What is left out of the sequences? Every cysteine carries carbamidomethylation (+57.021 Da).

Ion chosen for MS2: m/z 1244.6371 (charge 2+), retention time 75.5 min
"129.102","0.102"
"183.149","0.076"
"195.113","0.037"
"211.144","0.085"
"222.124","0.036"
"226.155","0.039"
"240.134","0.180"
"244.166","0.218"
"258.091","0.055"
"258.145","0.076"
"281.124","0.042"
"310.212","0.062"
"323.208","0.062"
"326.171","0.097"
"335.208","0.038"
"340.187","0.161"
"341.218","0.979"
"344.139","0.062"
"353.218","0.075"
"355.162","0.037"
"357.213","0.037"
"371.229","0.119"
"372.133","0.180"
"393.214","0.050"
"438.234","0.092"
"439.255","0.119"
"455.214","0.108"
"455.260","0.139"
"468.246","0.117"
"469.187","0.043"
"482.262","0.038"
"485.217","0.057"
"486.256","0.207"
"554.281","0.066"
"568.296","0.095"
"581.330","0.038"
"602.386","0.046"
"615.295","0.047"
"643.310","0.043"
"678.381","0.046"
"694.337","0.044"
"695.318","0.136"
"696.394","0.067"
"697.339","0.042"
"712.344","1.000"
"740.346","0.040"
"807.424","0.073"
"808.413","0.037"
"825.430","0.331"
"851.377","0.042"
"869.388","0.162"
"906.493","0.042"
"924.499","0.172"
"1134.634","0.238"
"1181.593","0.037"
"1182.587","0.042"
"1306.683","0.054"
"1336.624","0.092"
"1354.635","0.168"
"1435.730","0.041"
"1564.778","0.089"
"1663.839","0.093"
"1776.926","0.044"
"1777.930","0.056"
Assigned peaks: 244.166: y2 +PK | 341.218: y3 +P | 455.260: y4 +N | 615.295: y5 +C | 712.344: y6 +P | 1134.634: y10 | 1306.683: y12 +GD | 1435.730: y13 +E | 258.145: b2 +EK | 371.229: b3 +I | 486.256: b4 +D | 696.394: b6 +PL | 825.430: b7 +E | 924.499: b8 +V | 1182.587: b10 +EE | 1354.635: b12 +GD | 1564.778: b14 +PI | 1663.839: b15 +V | 1776.926: b16 +L | 129.102: y1-H2O | 226.155: y2-H2O | 323.208: y3-H2O | 438.234: y4-NH3 | 695.318: y6-NH3 | 240.134: b2-H2O | 353.218: b3-H2O | 468.246: b4-H2O | 678.381: b6-H2O | 807.424: b7-H2O | 808.413: b7-NH3 | 906.493: b8-H2O | 1336.624: b12-H2O | 183.149: internal PL-CO | 195.113: internal PP | 211.144: internal PL | 258.091: internal PC | 310.212: internal PIV | 326.171: internal IDP | 340.187: internal PLE | 357.213: internal KID | 372.133: internal PCN | 439.255: internal IDPL | 455.214: internal DPLE | 469.187: internal PCNP | 485.217: internal LPCN | 568.296: internal PLEVE | 697.339: internal PLEVEE | 1777.930: b16 13C
Leading candidate: EKIDPLEVEEGDPIVLPCNPPK
Confidence in the match: 0.99
Modified residues: only the fixed ones
Theoretical neutral mass: 2487.2567 Da
Precursor mass error: +1.2 ppm
Intensity explained: 89%
Bonds covered: 16 of 21
Protein: Neural cell adhesion molecule L1-like protein (CHL1, O00533)
Location: 136-157
Taxon: Homo sapiens

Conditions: Sampled organism(s): Homo sapiens. Recorded for this sample: clinical group: histologically normal; time: fetal; material: brain; extract: basic reversed-phase peptide fractionation; method: basic reversed-phase fractionation, LTQ Orbitrap Elite; fraction: 17. The peptides result from digestion with trypsin. Fragmentation mode: HCD.